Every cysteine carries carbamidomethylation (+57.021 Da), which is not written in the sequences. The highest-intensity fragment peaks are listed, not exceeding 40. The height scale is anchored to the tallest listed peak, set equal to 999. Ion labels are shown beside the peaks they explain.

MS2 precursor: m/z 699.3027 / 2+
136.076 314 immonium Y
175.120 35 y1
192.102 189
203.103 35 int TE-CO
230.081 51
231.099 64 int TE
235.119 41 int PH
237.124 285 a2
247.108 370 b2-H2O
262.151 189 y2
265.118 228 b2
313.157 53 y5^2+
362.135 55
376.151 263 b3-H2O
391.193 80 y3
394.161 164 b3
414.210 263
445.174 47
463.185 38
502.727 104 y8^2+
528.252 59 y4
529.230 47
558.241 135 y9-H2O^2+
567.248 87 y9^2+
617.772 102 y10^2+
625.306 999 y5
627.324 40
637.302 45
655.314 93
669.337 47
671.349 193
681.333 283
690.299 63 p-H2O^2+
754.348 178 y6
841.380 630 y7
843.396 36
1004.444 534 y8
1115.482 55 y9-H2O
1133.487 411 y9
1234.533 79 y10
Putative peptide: YTEYSEPHESR (99%)
Modifications: none; Formula: C60H84N16O23; Calculated mass: 1396.5895 Da; Error: +0.9 ppm; Share of listed intensity explained: 80%; From protein: Myocyte-specific enhancer factor 2B (MEF2B, Q02080); Protein positions: 69-79; Residues whose order the peaks leave open: none

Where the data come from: The sample material stems from Homo sapiens. Peptides were generated by digestion with trypsin. MS/MS fragmentation: HCD.